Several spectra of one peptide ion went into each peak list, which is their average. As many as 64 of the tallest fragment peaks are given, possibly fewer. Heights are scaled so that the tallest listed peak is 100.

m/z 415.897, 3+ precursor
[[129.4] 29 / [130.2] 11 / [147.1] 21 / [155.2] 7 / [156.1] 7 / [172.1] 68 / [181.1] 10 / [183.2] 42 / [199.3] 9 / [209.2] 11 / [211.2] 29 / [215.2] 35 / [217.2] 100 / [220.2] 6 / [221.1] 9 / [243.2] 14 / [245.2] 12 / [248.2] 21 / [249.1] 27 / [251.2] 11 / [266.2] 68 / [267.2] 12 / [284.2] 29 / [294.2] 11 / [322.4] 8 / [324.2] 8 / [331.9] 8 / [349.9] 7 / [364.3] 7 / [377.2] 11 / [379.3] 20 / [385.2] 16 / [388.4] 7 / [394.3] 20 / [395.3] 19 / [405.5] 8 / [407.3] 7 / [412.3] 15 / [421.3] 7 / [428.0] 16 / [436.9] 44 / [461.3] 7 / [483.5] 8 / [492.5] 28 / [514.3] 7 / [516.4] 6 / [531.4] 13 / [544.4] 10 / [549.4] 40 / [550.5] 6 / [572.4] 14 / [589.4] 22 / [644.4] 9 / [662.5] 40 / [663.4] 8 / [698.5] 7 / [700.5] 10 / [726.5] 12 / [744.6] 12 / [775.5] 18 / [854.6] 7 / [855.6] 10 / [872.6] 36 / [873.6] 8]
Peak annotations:
147.1 → y1 +K
284.2 → y2 +H
412.3 → y3 +Q
549.4 → y4 +H
662.5 → y5 +L
331.9 → y5²⁺
775.5 → y6 +L
388.4 → y6²⁺
872.6 → y7 +P
436.9 → y7²⁺
245.2 → b2 +ML
266.2 → y2-H2O
394.3 → y3-H2O
531.4 → y4-H2O
855.6 → y7-NH3
492.5 → y8-H2O²⁺
217.2 → a2
663.4 → y5 M+1
873.6 → y7 M+1
Rank 1: MLEPLLHQHK, very strong
Calculated mass: 1244.6700 Da
Matched intensity: 45%
Backbone bonds with an ion: 8 of 9
Residues whose order the peaks leave open: M1-L2

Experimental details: The sample was prepared from Zea mays. Fragmentation was carried out by HCD. Fragment m/z values are accurate only to about 0.5.